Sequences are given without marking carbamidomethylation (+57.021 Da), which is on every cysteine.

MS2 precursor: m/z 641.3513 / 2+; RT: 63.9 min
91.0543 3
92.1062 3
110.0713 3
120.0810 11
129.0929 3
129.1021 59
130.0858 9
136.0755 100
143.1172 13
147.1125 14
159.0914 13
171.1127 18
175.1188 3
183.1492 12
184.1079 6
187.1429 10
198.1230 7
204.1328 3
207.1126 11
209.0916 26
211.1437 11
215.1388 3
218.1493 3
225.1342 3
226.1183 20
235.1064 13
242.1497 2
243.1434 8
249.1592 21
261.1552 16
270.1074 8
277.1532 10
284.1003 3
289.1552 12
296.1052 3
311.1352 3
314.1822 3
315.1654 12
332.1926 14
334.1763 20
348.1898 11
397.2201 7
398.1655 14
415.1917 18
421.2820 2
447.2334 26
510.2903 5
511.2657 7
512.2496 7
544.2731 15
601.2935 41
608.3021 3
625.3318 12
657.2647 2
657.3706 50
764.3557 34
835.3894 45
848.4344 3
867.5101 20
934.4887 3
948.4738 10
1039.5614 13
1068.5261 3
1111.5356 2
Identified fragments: 147.1125 = y1; 261.1552 = y2; 447.2334 = y3; 657.3706 = y5; 867.5101 = y7; 1039.5614 = y9; 243.1434 = b2; 415.1917 = b4; 512.2496 = b5; 625.3318 = b6; 129.1021 = y1-18; 130.0858 = y1-17; 225.1342 = b2-18; 226.1183 = b2-17; 398.1655 = b4-17; 608.3021 = b6-17; 270.1074 = GDP internal; 397.2201 = PIW internal; 421.2820 = PIPI internal; 511.2657 = PIWN internal; 159.0914 = imm. W
First choice: NKGDPIPIWNK
Estimated confidence: near certain
Other possibilities: none close
Modified residues: none
Molecular formula: C59H92N16O16
Calculated monoisotopic mass: 1280.6877 Da
Intensity explained: 38%
Taxon: Mytilus edulis
Order not fixed by the main ion series: N1-K2, G3-D4, P7-I8
Likely interfering peptide: VAYIAYGPDQGK (2+), giving 171.1127 = b2; 204.1328 = y2; 332.1926 = y3; 334.1763 = b3; 544.2731 = y5; 601.2935 = y6; 764.3557 = y7; 835.3894 = y8; 948.4738 = y9; 1111.5356 = y10

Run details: Derived from Mytilus edulis. Experimental condition: material: digestive gland mitochondria; extract: phosphoprotein enrichment; treatment: hypoxia-reoxygenation (10 min anoxia, 15 min reoxygenation). The protease used was trypsin. MS used: Q Exactive.